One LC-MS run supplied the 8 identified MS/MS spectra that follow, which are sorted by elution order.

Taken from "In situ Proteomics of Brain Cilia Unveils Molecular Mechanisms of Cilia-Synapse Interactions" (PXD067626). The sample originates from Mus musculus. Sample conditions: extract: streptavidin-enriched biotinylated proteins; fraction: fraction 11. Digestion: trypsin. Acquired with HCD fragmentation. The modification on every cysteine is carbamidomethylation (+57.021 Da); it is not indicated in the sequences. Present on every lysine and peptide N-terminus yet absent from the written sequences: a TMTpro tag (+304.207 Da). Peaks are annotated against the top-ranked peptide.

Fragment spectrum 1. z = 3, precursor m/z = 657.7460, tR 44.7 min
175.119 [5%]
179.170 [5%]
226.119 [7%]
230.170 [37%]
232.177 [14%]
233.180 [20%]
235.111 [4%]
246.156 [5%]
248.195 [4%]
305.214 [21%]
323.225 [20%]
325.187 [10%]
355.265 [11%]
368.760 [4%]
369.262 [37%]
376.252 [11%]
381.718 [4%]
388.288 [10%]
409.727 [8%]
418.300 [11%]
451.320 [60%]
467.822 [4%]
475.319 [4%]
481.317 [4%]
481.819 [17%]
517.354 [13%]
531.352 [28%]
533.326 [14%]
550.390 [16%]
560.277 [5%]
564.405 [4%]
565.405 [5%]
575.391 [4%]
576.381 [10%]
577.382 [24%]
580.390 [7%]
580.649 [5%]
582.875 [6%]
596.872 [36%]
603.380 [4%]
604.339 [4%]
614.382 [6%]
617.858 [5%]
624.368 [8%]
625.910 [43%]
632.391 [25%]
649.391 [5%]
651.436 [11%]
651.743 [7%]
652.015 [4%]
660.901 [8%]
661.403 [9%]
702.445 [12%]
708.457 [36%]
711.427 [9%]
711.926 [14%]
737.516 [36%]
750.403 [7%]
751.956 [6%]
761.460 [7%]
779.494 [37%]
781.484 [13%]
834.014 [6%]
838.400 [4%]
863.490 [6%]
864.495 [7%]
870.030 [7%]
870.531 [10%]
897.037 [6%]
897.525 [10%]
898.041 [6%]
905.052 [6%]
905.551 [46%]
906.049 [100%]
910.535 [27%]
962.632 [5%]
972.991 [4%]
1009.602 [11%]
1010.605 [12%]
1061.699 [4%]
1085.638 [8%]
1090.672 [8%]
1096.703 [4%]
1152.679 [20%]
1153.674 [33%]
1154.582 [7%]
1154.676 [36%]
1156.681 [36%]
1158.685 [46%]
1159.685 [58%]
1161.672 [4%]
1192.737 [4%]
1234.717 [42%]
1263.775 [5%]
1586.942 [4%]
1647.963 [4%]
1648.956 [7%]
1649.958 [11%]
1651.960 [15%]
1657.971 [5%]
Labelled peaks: whole tag (305.214), PQV internal (325.187), b1++ (369.262), y1 (451.320), b3++ (481.819), b4++ (531.352), y2 (550.390), b5++ (596.872), y9++ (617.858), b6++ (632.391), y3 (651.436), parent-H2O+++ (651.743), b7++ (660.901), b7++ M+1 (661.403), y4 (708.457), b8++ (711.427), b8++ M+1 (711.926), b1 (737.516), b9-H2O++ (751.956), y5 (779.494), y6 (910.535), b3 (962.632), y7 (1009.602), y7 M+1 (1010.605), b4 (1061.699), b5 (1192.737), y9 (1234.717), b6 (1263.775)
Possible peptides: {"KPQVMAGTVK": "confident, 99%"}

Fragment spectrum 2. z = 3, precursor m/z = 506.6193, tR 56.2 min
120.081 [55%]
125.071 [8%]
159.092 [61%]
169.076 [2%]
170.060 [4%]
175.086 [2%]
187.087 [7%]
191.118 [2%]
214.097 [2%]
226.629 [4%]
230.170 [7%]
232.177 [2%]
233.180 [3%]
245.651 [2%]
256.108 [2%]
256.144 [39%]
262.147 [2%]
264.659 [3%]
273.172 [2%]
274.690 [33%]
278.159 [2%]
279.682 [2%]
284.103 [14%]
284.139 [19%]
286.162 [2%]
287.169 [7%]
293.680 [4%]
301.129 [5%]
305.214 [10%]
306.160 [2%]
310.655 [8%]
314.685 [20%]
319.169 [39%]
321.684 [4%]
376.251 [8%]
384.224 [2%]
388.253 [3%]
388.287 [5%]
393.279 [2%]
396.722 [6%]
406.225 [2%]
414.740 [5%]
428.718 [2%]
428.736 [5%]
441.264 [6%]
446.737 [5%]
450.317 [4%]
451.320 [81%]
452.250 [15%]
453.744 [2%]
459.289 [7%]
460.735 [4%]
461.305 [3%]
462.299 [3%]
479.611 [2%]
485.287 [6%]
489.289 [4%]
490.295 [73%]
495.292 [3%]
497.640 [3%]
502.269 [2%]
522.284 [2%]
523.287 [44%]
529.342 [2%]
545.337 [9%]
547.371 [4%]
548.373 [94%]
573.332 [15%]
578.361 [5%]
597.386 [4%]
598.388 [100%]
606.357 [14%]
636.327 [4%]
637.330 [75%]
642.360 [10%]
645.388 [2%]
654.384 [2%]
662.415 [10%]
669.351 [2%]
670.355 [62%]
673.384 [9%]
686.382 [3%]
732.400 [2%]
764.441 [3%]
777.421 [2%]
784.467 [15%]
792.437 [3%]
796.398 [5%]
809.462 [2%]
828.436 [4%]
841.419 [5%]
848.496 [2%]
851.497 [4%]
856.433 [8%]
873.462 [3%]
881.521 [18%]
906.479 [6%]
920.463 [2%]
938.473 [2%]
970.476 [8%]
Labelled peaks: immonium F (120.081), immonium W (159.092), y2++ (274.690), WN internal (301.129), whole tag (305.214), y1 (451.320), b1 (452.250), b2-CH4SO (459.289), parent-CH4SO+++ (485.287), a2 (495.292), b2 (523.287), y2 (548.373), b3-CH4SO (606.357), a3 (642.360), y3-NH3 (645.388), y3 (662.415), b3 (670.355), b4-CH4SO (792.437), a4 (828.436), y4 (848.496), b4 (856.433), b5-CH4SO (906.479), b5 (970.476)
Possible peptides: {"M(ox)AFWNPK": "confident, 99%"}

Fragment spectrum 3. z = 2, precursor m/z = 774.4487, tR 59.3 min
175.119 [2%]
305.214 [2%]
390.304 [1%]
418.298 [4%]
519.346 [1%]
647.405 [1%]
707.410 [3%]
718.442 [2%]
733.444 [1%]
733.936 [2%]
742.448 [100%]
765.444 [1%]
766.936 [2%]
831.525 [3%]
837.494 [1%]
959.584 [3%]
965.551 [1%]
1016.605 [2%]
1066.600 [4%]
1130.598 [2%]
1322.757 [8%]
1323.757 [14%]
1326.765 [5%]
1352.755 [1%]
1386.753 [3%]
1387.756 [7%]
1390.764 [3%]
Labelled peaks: y1 (175.119), whole tag (305.214), a1 (390.304), b1 (418.298), b2 (519.346), b3 (647.405), b4 (718.442), parent-CH4SO++ (742.448), parent-H2O++ (765.444), b5 (831.525), y8-CH4SO (837.494), b6 (959.584), y9-CH4SO (965.551), b7 (1016.605), y10-CH4SO (1066.600), y10 (1130.598)
Possible peptides: {"LTQALQGPLM(ox)R": "fairly confident, 90%"}

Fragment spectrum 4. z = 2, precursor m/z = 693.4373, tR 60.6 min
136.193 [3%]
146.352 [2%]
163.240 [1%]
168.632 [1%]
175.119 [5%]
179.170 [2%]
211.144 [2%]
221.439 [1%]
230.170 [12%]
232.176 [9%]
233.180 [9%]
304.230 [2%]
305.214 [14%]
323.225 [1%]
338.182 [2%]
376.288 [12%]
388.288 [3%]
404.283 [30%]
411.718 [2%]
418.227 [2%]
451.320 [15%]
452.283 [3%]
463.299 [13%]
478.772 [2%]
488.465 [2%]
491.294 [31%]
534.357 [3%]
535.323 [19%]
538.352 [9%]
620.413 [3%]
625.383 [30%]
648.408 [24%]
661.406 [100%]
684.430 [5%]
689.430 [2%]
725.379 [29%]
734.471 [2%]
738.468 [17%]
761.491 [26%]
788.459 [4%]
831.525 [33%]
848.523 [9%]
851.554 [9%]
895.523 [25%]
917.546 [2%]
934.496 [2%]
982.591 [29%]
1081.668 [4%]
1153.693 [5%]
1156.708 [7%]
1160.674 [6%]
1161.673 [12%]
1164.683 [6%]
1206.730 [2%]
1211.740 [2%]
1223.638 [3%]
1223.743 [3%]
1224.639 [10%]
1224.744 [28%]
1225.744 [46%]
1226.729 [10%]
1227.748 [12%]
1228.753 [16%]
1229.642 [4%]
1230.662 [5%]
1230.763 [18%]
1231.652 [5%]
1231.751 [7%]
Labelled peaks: whole tag (305.214), a1 (376.288), b1 (404.283), y1 (451.320), b2 (535.323), y2 (538.352), a3 (620.413), y3 (625.383), b3 (648.408), parent-H2O++ (684.430), y4 (738.468), b4 (761.491), b5 (848.523), y5 (851.554), b6-H2O (917.546), y6 (982.591)
Possible peptides: {"VMLISSK": "confident, 99%"}

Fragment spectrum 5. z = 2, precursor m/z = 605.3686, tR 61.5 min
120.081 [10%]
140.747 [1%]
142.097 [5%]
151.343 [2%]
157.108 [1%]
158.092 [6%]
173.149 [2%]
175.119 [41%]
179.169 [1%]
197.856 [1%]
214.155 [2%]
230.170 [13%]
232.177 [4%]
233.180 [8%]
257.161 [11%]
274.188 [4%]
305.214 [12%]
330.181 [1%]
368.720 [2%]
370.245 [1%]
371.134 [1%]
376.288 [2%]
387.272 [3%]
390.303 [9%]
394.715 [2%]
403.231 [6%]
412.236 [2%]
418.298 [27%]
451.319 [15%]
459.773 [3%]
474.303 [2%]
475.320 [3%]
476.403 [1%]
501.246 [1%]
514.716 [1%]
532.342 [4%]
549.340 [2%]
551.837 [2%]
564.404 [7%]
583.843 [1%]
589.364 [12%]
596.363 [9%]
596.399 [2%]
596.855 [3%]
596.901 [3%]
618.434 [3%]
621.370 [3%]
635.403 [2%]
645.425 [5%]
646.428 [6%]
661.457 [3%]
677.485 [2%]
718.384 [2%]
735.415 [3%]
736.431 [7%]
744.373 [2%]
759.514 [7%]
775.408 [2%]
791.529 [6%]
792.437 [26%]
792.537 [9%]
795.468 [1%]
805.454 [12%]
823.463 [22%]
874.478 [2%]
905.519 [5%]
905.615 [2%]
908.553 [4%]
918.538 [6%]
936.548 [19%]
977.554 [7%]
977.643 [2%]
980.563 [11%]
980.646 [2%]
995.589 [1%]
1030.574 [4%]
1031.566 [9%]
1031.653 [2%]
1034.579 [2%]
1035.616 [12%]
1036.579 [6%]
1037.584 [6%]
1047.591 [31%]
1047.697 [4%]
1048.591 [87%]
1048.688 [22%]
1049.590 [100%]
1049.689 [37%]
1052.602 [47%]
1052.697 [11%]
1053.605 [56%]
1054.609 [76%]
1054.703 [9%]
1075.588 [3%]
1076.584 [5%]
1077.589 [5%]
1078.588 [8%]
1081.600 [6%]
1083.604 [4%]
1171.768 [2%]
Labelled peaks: immonium F (120.081), y1-H2O (157.108), y1-NH3 (158.092), y1 (175.119), y2-NH3 (257.161), y2 (274.188), whole tag (305.214), y3-NH3 (370.245), y3 (387.272), a1 (390.303), b1 (418.298), y4 (474.303), b2 (475.320), b3 (589.364), parent-H2O++ (596.363), parent-NH3++ (596.855), y5 (621.370), y6-NH3 (718.384), y6 (735.415), b4 (736.431), y7-NH3 (775.408), y7 (792.437), a5 (795.468), b5-H2O (805.454), b5 (823.463), a6 (908.553), b6-H2O (918.538), b6 (936.548), b7 (1035.616)
Possible peptides: {"IGNFSIVR": "confident, 99%"}

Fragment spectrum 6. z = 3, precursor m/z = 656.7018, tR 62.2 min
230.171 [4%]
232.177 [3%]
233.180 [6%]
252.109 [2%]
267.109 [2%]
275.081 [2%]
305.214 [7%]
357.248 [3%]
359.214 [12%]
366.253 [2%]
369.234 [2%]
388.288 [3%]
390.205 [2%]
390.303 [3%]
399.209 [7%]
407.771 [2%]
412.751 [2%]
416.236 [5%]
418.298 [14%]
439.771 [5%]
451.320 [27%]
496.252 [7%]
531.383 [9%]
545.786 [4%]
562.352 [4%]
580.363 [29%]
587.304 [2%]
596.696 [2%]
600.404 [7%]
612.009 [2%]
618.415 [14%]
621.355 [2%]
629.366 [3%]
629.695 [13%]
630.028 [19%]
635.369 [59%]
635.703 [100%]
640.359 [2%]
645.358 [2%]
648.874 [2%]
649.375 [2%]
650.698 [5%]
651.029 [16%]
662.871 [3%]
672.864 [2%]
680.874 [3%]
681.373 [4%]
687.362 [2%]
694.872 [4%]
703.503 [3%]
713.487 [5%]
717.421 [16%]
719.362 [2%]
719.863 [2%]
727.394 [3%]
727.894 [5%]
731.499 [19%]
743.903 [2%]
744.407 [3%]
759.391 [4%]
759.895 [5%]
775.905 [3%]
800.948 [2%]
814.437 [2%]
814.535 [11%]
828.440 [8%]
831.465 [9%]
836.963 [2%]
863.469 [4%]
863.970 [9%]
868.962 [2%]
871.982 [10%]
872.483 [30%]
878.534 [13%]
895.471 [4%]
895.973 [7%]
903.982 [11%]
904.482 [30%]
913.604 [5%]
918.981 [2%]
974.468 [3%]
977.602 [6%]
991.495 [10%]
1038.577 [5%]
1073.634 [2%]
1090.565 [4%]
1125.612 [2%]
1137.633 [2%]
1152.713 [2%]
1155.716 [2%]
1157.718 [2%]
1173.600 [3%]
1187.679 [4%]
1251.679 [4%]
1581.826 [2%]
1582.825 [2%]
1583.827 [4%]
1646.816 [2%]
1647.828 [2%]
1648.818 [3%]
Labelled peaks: whole tag (305.214), y3++ (359.214), a1 (390.303), y4++ (416.236), b1 (418.298), y1 (451.320), y5++ (496.252), b2 (531.383), y6++ (545.786), y2-H2O (562.352), y2 (580.363), b3-H2O (600.404), b3 (618.415), parent-CH4SO+++ (635.369), parent-CH4SO+++ M+1 (635.703), parent-H2O+++ (650.698), parent-NH3+++ (651.029), y9-CH4SO++ (687.362), b9++ (694.872), a4 (703.503), b4-H2O (713.487), y3 (717.421), y9++ (719.362), y9++ M+1 (719.863), b4 (731.499), y10-CH4SO++ (743.903), y10-CH4SO++ M+1 (744.407), b10++ (759.391), b10++ M+1 (759.895), y10++ (775.905), y4-NH3 (814.437), b5-CH4SO (814.535), y4 (831.465), b5 (878.534), b6-CH4SO (913.604), y5-NH3 (974.468), b6 (977.602), y5 (991.495), b7-CH4SO (1073.634), y6 (1090.565), b7 (1137.633), y7-CH4SO (1173.600), b8-CH4SO (1187.679), b8 (1251.679)
Possible peptides: {"LLSLM(ox)VCNHEK": "confident, 99%"}

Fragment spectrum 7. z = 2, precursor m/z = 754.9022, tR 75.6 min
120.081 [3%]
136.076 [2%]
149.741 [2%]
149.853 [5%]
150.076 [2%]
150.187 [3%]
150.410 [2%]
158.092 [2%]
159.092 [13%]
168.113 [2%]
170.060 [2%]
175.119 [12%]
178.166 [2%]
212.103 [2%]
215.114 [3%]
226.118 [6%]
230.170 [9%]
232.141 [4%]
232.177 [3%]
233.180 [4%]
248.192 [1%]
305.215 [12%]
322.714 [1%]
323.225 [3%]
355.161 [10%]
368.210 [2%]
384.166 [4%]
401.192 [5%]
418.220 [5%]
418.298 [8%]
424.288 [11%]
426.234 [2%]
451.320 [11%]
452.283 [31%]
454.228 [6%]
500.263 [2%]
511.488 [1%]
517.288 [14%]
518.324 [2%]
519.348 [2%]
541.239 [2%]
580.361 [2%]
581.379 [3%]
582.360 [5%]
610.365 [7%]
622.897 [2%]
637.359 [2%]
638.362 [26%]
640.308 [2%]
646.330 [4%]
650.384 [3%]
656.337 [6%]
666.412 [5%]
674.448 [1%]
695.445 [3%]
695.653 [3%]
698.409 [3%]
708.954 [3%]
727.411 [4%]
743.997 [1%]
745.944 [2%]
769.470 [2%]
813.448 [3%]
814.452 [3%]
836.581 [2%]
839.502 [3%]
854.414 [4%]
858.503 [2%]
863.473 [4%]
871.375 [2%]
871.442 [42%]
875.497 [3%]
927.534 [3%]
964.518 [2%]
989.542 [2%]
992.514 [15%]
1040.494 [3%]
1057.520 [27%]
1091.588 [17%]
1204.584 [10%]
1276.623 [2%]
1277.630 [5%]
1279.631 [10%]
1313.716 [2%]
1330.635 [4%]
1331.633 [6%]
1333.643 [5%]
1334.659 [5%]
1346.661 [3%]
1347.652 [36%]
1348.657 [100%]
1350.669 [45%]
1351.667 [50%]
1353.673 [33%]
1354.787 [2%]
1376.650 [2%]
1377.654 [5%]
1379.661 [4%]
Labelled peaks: immonium F (120.081), y1-NH3 (158.092), immonium W (159.092), y1 (175.119), y2-NH3 (215.114), y2 (232.141), whole tag (305.215), PQE internal (355.161), y3-NH3 (401.192), y3 (418.220), a1 (424.288), b1 (452.283), PQEV internal (454.228), y4-NH3 (500.263), y4 (517.288), WPQE internal (541.239), a2 (610.365), b2 (638.362), PQEVW internal (640.308), y5 (646.330), y7-NH3 (854.414), b4 (863.473), y7 (871.442), a5 (964.518), b5 (992.514), y8-NH3 (1040.494), y8 (1057.520), b6 (1091.588)
Possible peptides: {"FWPQEVWGR": "confident, 99%"}

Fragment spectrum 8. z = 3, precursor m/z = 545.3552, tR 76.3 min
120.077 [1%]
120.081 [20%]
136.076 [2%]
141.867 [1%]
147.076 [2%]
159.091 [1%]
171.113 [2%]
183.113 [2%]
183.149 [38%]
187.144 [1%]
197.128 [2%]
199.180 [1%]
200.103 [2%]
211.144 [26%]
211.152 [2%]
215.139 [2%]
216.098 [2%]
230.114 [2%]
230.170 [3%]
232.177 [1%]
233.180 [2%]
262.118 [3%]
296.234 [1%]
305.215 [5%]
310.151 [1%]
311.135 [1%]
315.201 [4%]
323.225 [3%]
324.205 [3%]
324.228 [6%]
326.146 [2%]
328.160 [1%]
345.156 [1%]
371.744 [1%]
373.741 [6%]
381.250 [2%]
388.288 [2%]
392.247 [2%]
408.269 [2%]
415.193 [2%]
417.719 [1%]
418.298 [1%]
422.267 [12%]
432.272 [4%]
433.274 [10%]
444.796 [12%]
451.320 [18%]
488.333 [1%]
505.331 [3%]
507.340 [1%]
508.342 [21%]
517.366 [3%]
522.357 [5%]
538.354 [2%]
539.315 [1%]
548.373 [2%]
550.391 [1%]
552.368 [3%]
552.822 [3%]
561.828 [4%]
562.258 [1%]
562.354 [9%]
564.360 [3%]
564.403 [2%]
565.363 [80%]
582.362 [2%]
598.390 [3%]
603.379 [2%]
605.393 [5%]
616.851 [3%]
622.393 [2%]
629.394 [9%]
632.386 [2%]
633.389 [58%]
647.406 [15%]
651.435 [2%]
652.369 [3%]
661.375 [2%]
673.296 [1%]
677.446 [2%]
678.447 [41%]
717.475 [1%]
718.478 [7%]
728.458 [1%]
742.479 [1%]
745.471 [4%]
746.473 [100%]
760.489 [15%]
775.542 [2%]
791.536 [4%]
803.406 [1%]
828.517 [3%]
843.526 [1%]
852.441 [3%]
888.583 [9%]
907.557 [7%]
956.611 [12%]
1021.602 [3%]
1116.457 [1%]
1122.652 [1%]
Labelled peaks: LG internal (171.113), IP-CO internal (183.149), IP internal (211.144), whole tag (305.215), IPI internal (324.228), PILG internal (381.250), b1 (392.247), y6++ (444.796), y1 (451.320), b2 (505.331), y2 (508.342), b3 (562.354), y3 (565.363), a4 (605.393), b4 (633.389), y4 (678.447), a5 (718.478), b5-H2O (728.458), b5 (746.473), y5 (791.536), b6 (843.526), y6 (888.583), b7 (956.611)
Possible peptides: {"SLGAIPILGGK": "confident, 99%"}